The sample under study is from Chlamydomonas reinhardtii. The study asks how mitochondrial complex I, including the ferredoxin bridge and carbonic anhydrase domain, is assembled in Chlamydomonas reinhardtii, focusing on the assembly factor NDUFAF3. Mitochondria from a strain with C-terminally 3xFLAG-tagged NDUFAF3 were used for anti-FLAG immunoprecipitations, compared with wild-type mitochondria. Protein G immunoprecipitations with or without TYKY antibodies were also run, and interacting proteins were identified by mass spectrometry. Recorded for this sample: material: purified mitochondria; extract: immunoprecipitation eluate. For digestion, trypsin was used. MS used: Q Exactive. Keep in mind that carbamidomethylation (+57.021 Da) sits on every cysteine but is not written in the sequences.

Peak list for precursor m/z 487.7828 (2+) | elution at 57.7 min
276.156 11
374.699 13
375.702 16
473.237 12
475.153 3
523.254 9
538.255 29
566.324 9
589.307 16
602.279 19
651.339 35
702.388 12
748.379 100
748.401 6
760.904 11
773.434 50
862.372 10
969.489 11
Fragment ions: 276.156 [y2 +EK] | 538.255 [y4 +FD] | 651.339 [y5 +L] | 374.699 [y6²⁺ +P]
What it could be:
1) LLPLFDEK, 99%
Chemical formula: C47H75N9O13 | Calculated mass: 973.5484 Da | Error: +2.7 ppm | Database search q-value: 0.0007 | From protein: Dethiobiotin synthase (CHLRE_06g277200v5, A0A2K3DNQ7) | Taxon: Chlamydomonas reinhardtii | Measured neutral mass: 973.551 Da | Stretches of unproven order: F5-D6, E7-K8